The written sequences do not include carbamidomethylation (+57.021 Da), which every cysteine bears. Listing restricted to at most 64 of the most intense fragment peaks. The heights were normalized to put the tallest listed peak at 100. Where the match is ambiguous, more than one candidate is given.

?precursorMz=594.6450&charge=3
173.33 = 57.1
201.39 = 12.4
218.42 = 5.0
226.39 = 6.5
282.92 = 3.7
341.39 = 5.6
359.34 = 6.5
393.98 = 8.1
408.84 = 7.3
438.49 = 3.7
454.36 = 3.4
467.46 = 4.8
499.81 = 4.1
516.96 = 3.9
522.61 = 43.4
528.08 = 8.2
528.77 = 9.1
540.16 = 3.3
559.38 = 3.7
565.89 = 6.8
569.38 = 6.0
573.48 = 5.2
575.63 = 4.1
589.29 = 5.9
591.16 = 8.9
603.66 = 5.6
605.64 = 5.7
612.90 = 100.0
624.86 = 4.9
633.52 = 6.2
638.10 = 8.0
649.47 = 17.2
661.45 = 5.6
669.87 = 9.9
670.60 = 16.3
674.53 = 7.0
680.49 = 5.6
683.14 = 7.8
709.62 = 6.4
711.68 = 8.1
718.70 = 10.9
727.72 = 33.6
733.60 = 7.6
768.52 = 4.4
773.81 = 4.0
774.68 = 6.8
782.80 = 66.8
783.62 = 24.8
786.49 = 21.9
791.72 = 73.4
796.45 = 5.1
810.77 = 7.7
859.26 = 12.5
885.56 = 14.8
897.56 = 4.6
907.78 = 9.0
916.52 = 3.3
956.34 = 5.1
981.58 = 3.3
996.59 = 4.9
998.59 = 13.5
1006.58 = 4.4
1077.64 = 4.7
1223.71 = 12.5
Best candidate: SLQDDPKLVHSMNVAK
Conf.: 50%
Alternatives: SIQDDPKLVHSMNVAK - 50%
Mass alone cannot separate the I and L versions.
Neutral mass: 1780.913 Da
Assignments (top candidate):
ion	m/z
a2	173.33
y7++	393.98
y9++	499.81
b14+++	522.61
y14+++	528.08
b5	559.38
y6	649.47
y12++	669.87
y13-H2O++	718.70
y13++	727.72
b13++	733.60
y7-H2O	768.52
b14++	782.80
y7	786.49
y14++	791.72
y8	885.56
b8	897.56
y9-NH3	981.58
b9	996.59
y9	998.59
y11	1223.71

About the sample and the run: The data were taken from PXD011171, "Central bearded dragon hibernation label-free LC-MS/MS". The sample is from Pogona vitticeps. The proteins were cleaved with trypsin. Source instrument: Orbitrap Fusion Lumos. MS2 resolution: low (0.5 m/z tolerance).